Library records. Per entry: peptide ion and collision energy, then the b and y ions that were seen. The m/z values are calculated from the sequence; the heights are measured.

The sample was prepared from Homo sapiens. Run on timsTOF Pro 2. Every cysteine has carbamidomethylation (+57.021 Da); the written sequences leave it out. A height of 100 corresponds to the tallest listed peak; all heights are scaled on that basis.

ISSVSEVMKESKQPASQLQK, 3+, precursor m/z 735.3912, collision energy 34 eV
337.695 [52.5] (y6++), 450.251 [51.0] (y8++), 516.314 [11.7] (y4)
557.814 [75.5] (y10++), 589.292 [33.2] (b11++), 603.298 [31.1] (b6)
603.346 [61.7] (y5), 653.340 [72.9] (b12++), 674.383 [38.3] (y6)
717.369 [48.5] (b13++), 751.903 [50.0] (y13++), 771.436 [43.9] (y7)
801.438 [100.0] (y14++), 865.959 [27.5] (y15++), 899.495 [42.4] (y8)
908.959 [36.2] (b17++), 909.475 [56.6] (y16++), 959.009 [69.4] (y17++)
961.502 [30.1] (b9), 965.501 [57.1] (b18++), 1002.525 [46.4] (y18++)
1046.041 [37.3] (y19++), 1090.545 [12.8] (b10), 1114.621 [53.1] (y10)
1243.664 [45.9] (y11), 1371.759 [22.4] (y12)

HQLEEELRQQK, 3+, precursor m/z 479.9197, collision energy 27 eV
266.125 [37.0] (b2), 336.711 [45.3] (y5++), 403.230 [51.3] (y3)
465.754 [49.8] (y7++), 508.251 [26.4] (b4), 530.275 [63.0] (y8++)
559.331 [31.3] (y4), 582.294 [40.0] (b9++), 586.817 [65.7] (y9++)
637.294 [20.8] (b5), 646.323 [100.0] (b10++), 650.846 [30.6] (y10++)
672.415 [17.0] (y5), 766.337 [11.3] (b6), 801.458 [24.9] (y6)
879.421 [19.6] (b7), 930.500 [31.7] (y7), 1059.543 [35.5] (y8)

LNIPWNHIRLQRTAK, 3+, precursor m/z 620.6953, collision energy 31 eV
228.134 [19.0] (b2), 341.218 [9.0] (b3), 438.271 [14.1] (b4)
561.846 [4.9] (y9++), 624.350 [15.4] (b5), 711.907 [13.7] (y11++)
738.393 [13.7] (b6), 760.434 [100.0] (y12++), 816.976 [25.9] (y13++)
873.997 [13.4] (y14++), 875.452 [5.0] (b7)

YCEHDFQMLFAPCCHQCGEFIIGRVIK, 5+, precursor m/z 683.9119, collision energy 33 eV
359.265 [79.9] (y3), 473.316 [72.2] (y8++), 490.682 [70.8] (b7++)
556.202 [100.0] (b8++), 572.388 [60.4] (y5), 646.363 [74.3] (y11++)
685.472 [84.0] (y6), 705.230 [64.6] (b5), 778.922 [56.9] (y13++)
798.556 [56.2] (y7), 852.298 [47.2] (b6), 858.937 [52.8] (y14++)
938.953 [7.6] (y15++), 945.624 [46.5] (y8), 980.357 [88.2] (b7)
987.479 [89.6] (y16++), 1022.997 [68.8] (y17++), 1096.532 [38.9] (y18++)
1111.397 [45.1] (b8), 1153.074 [53.5] (y19++), 1224.481 [29.2] (b9)
1291.719 [35.4] (y11), 1419.778 [63.9] (y12)

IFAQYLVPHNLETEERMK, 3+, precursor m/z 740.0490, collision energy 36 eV
261.160 [69.6] (b2), 332.197 [79.2] (b3), 460.255 [66.4] (b4)
575.282 [66.4] (y9++), 623.319 [47.2] (b5), 692.338 [73.6] (y11++)
692.340 [92.8] (y5), 713.380 [48.0] (b12++), 736.403 [99.2] (b6)
741.872 [62.4] (y12++), 793.387 [100.0] (y6), 798.414 [94.4] (y13++)
879.946 [94.4] (y14++), 922.430 [43.2] (y7), 943.975 [35.2] (y15++)
979.494 [76.8] (y16++), 1035.514 [44.8] (y8), 1036.517 [57.6] (b17++)
1053.028 [77.6] (y17++), 1286.616 [23.2] (y10), 1383.669 [53.6] (y11)

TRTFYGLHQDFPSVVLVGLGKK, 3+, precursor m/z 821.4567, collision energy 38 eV
359.204 [56.8] (b3), 488.754 [69.9] (b8++), 502.335 [41.5] (y5)
552.783 [82.5] (b9++), 610.296 [51.4] (b10++), 683.831 [56.8] (b11++)
775.873 [100.0] (b13++), 812.464 [51.9] (y15++), 813.556 [32.3] (y8)
825.407 [33.9] (b14++), 839.441 [31.2] (b7), 869.007 [61.8] (y16++)
931.483 [57.9] (b16++), 976.500 [56.3] (b8), 981.018 [48.1] (b17++)
999.656 [44.8] (y10), 1096.709 [38.8] (y11), 1358.804 [28.4] (y13)

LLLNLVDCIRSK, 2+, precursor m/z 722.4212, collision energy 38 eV
390.246 [50.6] (y3), 454.302 [100.0] (b4), 503.330 [79.5] (y4)
567.386 [74.4] (b5), 663.361 [63.6] (y5), 666.455 [38.6] (b6)
778.388 [65.3] (y6), 781.482 [55.1] (b7), 877.456 [44.3] (y7)
941.512 [43.2] (b8), 990.540 [15.3] (y8), 1104.583 [59.7] (y9)
1217.667 [47.7] (y10)

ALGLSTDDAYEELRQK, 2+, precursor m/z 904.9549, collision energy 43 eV
355.234 [47.8] (b4), 431.272 [71.9] (y3), 442.266 [49.4] (b5)
544.357 [31.5] (y4), 658.341 [100.0] (b7), 673.399 [39.3] (y5)
773.368 [74.7] (b8), 802.442 [24.7] (y6), 965.505 [15.7] (y7)
1007.468 [28.7] (b10), 1036.542 [50.6] (y8), 1151.569 [45.5] (y9)
1266.596 [51.7] (y10), 1367.644 [50.0] (y11), 1454.676 [42.7] (y12)
1534.738 [15.2] (b14), 1624.781 [23.0] (y14)

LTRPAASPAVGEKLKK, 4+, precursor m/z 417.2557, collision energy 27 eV
371.240 [67.5] (b3), 401.263 [98.7] (y7++), 485.308 [100.0] (y9++)
516.387 [51.3] (y4), 539.330 [61.0] (b5), 610.367 [32.5] (b6)
645.429 [59.1] (y5), 702.451 [30.5] (y6), 801.519 [39.6] (y7)